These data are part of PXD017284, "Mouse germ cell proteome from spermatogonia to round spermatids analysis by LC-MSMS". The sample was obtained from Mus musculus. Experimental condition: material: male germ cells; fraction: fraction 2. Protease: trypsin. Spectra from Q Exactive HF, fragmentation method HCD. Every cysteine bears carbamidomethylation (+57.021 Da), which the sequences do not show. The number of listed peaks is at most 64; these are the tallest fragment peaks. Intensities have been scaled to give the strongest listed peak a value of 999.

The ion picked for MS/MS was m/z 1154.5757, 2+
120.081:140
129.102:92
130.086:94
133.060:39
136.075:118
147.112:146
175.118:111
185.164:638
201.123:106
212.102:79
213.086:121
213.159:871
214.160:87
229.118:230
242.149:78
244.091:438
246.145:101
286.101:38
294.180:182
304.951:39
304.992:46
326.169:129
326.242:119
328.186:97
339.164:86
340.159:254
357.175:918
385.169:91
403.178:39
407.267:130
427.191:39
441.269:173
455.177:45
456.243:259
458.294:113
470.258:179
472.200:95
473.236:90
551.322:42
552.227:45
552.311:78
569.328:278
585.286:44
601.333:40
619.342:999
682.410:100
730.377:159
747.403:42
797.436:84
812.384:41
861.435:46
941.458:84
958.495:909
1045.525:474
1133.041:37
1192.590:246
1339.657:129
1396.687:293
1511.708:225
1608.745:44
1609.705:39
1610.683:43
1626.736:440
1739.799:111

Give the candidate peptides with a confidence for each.
LVIDQIDN[+0.9840]GFFSPNQPDLFK
How sure: 99%

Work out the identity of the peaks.
120.081,F immonium
129.102,y1-H2O
130.086,y1-NH3
147.112,y1
185.164,a2
201.123,int. ID-CO
212.102,int. PN
213.086,int. PD
213.159,b2
229.118,int. ID
242.149,int. QI
244.091,int. DQ
294.180,y2
326.169,int. PDL
326.242,b3
328.186,int. VID
340.159,int. PNQ
357.175,int. IDQ
407.267,y3
427.191,int. SPNQ
441.269,b4
456.243,int. VIDQ
470.258,int. IDQI
472.200,int. DQID
473.236,int. PDLF
551.322,b5-H2O
569.328,b5
601.333,y5-H2O
619.342,y5
682.410,b6
730.377,y6-NH3
747.403,y6
797.436,b7
861.435,y7
958.495,y8
1045.525,y9
1192.590,y10
1339.657,y11
1396.687,y12
1511.708,y13
1609.705,y14-NH3
1626.736,y14

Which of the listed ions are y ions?
y1, y2, y3, y5, y6, y7, y8, y9, y10, y11, y12, y13 and y14.

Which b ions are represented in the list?
b2, b3, b4, b5, b6 and b7.

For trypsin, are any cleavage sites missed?
Zero.

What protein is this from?
Glycogen phosphorylase, liver form (Pygl, Q9ET01), residues 741 to 760.